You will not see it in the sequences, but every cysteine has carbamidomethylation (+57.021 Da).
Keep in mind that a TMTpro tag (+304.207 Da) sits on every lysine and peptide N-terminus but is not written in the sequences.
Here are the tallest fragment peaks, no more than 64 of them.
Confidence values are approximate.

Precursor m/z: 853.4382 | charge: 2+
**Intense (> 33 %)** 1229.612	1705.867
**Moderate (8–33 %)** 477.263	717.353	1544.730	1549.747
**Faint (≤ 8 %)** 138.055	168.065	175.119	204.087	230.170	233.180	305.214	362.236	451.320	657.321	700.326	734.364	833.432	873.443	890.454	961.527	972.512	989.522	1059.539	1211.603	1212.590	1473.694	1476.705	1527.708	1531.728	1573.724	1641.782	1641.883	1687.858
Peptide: GDP(+15.99)GSVGVP(+15.99)GSVGER
Reliability: moderate
Measured neutral mass: 1704.862 Da
Assigned peaks:
  175.12 y1
  305.21 whole tag
  362.24 b1
  477.26 b2
  700.33 y7-NH3
  717.35 y7
  734.36 b5
  833.43 b6
  873.44 y9
  890.45 b7
  961.53 a8
  972.51 y10
  989.52 b8
  1059.54 y11
  1211.60 y13-H2O
  1212.59 y13-NH3
  1229.61 y13
  1705.87 prec

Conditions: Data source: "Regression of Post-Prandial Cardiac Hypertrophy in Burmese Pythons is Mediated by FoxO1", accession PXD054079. Taxon: Python bivittatus. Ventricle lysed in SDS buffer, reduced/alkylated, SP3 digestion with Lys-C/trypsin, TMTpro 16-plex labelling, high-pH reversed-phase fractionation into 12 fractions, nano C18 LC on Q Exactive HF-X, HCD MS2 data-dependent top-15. Sample conditions: material: heart ventricle tissue; mixed: pooled feeding timepoints (TMT multiplex). The digesting enzyme was trypsin. Instrument used: Q Exactive HF-X. Note that fragments of known charge are reported as if singly charged.